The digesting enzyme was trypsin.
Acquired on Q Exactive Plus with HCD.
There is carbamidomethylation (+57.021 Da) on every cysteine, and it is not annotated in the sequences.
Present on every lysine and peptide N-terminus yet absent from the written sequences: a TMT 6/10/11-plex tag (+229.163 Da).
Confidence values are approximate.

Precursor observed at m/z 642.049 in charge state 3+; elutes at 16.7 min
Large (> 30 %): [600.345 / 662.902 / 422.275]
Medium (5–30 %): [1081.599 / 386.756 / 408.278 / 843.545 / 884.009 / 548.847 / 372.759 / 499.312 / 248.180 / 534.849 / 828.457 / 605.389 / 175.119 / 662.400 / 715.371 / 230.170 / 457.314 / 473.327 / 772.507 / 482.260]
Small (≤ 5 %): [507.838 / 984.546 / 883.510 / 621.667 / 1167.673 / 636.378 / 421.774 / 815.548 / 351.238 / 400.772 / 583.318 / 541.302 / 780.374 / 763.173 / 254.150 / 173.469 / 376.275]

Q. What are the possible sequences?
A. KNAAPGVIDPSQIR, 99%

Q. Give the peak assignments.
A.
175.119: y1
230.170: whole tag
254.150: internal-PGV
351.238: b2^2+
386.756: b3^2+
422.275: b4^2+
482.260: internal-PGVID
499.312: b6^2+
541.302: y10^2+
548.847: b7^2+
583.318: y5-NH3
600.345: y5
605.389: b8^2+
636.378: precursor-NH3^3+
662.902: b9^2+
715.371: y6
772.507: b3
815.548: a4
828.457: y7
843.545: b4
984.546: y9
1081.599: y10

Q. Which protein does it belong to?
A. Nuclear distribution protein PAC1 (PAC1, G0S3A8, Chaetomium thermophilum), residues 432 to 445.

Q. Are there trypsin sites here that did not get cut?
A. Uncut after K1; total 1.